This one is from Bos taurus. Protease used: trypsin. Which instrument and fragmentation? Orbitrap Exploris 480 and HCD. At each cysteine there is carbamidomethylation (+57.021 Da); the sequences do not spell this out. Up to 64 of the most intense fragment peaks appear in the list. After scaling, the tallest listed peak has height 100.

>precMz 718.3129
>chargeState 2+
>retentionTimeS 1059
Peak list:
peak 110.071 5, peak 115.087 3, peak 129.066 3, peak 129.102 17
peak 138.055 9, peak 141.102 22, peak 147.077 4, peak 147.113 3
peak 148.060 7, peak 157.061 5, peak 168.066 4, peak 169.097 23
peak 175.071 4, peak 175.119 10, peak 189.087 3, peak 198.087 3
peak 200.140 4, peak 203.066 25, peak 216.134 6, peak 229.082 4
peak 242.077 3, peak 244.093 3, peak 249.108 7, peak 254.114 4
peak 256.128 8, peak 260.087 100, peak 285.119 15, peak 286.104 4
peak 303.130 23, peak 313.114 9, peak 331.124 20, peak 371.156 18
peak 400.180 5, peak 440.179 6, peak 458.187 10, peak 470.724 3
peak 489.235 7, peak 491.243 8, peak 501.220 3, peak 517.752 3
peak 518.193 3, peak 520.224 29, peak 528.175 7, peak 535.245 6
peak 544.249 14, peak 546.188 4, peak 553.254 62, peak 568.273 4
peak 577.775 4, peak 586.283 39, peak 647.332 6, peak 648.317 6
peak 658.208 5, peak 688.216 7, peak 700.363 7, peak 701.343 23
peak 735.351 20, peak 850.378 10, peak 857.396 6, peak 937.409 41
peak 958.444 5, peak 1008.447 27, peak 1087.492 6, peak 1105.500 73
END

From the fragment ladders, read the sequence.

Precursor record: m/z 718.3129 | charge 2+ | neutral mass 1434.611 Da.

In the y series, reading runs from the C-terminus and begins at water plus a proton (19.018):
y1 148.060: +129.042 = E
y2 249.108: +101.048 = T
y(n) 520.224: +271.116 = a gap consistent with D + R
y(n) 648.317: +128.093 = K
y(n) 735.351: +87.034 = S
y(n) 850.378: +115.027 = D
y(n) 937.409: +87.031 = S
y(n) 1008.447: +71.038 = A
y(n) 1105.500: +97.053 = P
Gap between the last y ion and the whole peptide (MH+): 330.12 = a stretch that the mass alone does not identify

b series, read from the N-terminus, starting from a proton (1.007):
b2 203.066: +202.059 = a gap consistent with A + M, or D + S
b3 260.087: +57.021 = G
b4 331.124: +71.037 = A

Result: [gap 202.059]GAPASDSK[gap 271.116]TE, incomplete where a mass is shown.

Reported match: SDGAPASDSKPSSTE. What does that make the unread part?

SD accounts for the 202.059 gap (calc. 202.059).
PSS accounts for the 271.116 gap (calc. 271.117).
The peptide's calculated mass is 1434.611 Da.

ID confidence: 99%
What each peak is:
int GA: 129.066
int AP-CO: 141.102
y1: 148.060
int AP: 169.097
a2: 175.071
int ST: 189.087
b2: 203.066
int SK: 216.134
b3-H2O: 242.077
int DGA: 244.093
y2: 249.108
int PAS: 256.128
b3: 260.087
a4: 303.130
b4-H2O: 313.114
b4: 331.124
int PASD: 371.156
int PASDS: 458.187
y5: 520.224
y11-H2O++: 544.249
y11++: 553.254
int PASDSK: 586.283
y6: 648.317
y7: 735.351
y8: 850.378
y9: 937.409
y10: 1008.447
y11-H2O: 1087.492
y11: 1105.500